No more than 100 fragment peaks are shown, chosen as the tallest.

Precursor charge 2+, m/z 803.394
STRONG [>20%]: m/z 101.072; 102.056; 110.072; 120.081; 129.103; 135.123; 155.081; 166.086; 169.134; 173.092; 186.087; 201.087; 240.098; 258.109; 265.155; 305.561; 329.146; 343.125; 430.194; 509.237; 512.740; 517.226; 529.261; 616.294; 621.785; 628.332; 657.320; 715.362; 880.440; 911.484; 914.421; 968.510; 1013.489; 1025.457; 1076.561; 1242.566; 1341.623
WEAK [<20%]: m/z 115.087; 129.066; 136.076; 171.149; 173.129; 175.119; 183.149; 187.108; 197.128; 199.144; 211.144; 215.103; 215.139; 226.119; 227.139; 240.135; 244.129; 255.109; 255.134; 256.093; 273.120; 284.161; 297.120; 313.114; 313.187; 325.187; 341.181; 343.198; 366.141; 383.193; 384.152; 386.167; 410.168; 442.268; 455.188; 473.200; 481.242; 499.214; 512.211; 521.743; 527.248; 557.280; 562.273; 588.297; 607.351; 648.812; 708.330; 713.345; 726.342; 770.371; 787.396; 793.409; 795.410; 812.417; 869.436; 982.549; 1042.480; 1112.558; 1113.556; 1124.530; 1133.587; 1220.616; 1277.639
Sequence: AEQGSGPVSGEKDVVF
Conf.: 0.99
Modified residues: none
Matched intensity: 42%
Bonds covered: 11 of 15
Measured neutral mass: 1604.773 Da
Stretches of unproven order: A1-E2, P7-V8, G10-E11, K12-D13
Annotation: 101.072 = immonium Q | 102.056 = immonium E | 120.081 = immonium F | 166.086 = y1 | 173.092 = a2 | 201.087 = b2 | 226.119 = int VSG-H2O | 244.129 = int VSG | 255.109 = int QGS-H2O | 265.155 = y2 | 273.120 = int QGS | 284.161 = int PVS | 329.146 = b3 | 341.181 = int SGPV | 343.198 = int KDV | 386.167 = b4 | 430.194 = int GEKD | 442.268 = int KDVV | 455.188 = b5-H2O | 473.200 = b5 | 512.211 = b6-H2O | 607.351 = y5 | 621.785 = b13^2 | 708.330 = b8-H2O | 726.342 = b8 | 793.409 = y7 | 880.440 = y8 | 1076.561 = y10 | 1133.587 = y11 | 1220.616 = y12 | 1242.566 = b13 | 1277.639 = y13 | 1341.623 = b14

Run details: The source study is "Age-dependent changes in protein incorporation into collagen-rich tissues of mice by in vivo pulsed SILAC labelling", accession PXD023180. The specimen is from Mus musculus. Conditions of this sample: treatment: pulsed SILAC heavy lysine diet. The proteins had been digested by trypsin. Acquired with HCD fragmentation.